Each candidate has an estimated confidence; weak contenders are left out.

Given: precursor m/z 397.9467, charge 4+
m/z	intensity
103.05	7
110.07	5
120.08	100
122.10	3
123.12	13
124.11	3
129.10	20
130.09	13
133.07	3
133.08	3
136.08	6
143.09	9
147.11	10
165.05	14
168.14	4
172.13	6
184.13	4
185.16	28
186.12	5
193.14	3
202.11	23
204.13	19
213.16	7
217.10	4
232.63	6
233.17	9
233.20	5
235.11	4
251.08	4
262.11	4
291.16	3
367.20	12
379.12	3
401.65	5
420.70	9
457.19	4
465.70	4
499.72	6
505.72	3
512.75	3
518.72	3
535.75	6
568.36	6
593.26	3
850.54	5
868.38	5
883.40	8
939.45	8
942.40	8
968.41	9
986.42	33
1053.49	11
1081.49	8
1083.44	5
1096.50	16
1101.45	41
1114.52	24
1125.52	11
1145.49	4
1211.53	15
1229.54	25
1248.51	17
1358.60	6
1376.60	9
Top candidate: no reliable match
Precursor neutral mass: 1587.758 Da

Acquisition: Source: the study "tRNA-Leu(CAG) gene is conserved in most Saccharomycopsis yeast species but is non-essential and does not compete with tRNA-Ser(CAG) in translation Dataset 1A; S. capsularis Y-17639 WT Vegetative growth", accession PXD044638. Material from Saccharomycopsis capsularis was analysed. Conditions of this sample: strain: NRRL Y-17639; genotype: wild type; material: cells; medium: YPD agar; time: vegetative growth, 3 days. The sample was digested using trypsin. The instrument was Q Exactive. Multiply charged fragments may be listed at their singly charged m/z, since the data were charge-deconvoluted.